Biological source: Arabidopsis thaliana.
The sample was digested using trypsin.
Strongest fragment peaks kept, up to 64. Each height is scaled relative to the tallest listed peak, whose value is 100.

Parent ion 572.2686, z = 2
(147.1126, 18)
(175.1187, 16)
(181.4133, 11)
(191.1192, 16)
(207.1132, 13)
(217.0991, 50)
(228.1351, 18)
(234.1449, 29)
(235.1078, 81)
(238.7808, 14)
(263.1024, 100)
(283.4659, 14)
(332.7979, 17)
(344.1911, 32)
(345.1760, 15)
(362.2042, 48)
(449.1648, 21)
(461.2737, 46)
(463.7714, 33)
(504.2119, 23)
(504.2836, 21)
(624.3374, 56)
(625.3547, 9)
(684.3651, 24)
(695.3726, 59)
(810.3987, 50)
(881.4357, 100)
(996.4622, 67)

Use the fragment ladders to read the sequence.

The precursor appears at m/z 572.2686 with charge 2+; its neutral mass is 1142.523 Da.

y ladder (C-terminus first), start = water + proton (19.018):
y1 147.1126: +128.0948 = K
y2 234.1449: +87.0323 = S
y3 362.2042: +128.0593 = Q
y4 461.2737: +99.0695 = V
y5 624.3374: +163.0637 = Y
y6 695.3726: +71.0352 = A
y7 810.3987: +115.0261 = D
y8 881.4357: +71.0370 = A
y9 996.4622: +115.0265 = D
Final y -> MH+: 147.07 = F

From a start of one proton (1.007), the b ions read from the N-terminal end:
b2 263.1024: +262.0951 = a mass that would fit D + F, or M + M
b? 449.1648: +186.0624 = a mass that would fit W, or A + D, or E + G

Record: peptide FDADAYVQSK, matched; mass 1142.524 Da, calculated.

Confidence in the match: very high, 99%
Identified fragments: 147.1126 is y1, 228.1351 is internal VQ, 234.1449 is y2, 235.1078 is a2, 263.1024 is b2, 344.1911 is y3-H2O, 345.1760 is y3-NH3, 362.2042 is y3, 449.1648 is b4, 461.2737 is y4, 624.3374 is y5, 695.3726 is y6, 810.3987 is y7, 881.4357 is y8, 996.4622 is y9